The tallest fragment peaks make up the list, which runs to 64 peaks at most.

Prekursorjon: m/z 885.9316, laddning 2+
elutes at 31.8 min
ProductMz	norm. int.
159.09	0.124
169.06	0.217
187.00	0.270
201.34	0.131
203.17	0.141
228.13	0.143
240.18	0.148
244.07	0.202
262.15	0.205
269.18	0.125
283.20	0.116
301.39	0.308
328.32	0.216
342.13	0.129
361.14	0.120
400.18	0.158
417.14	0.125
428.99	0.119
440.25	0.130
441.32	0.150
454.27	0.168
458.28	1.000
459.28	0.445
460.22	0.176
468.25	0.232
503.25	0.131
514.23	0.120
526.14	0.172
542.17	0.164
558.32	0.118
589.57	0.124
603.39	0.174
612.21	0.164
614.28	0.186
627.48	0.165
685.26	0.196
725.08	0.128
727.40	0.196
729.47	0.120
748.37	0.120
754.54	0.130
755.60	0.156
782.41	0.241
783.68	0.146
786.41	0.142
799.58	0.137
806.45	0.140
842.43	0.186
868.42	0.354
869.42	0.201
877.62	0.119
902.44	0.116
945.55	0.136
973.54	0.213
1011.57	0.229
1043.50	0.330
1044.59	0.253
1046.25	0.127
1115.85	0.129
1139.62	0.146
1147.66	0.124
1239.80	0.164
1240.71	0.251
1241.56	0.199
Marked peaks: no assignments
Peptide: none found
Precursor neutral mass: 1769.849 Da

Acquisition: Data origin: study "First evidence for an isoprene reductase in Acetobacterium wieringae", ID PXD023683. The digest was prepared with trypsin. Mass spectrometer Orbitrap Fusion Lumos, fragmentation HCD. Expect fragment mass errors of up to 0.5 m/z.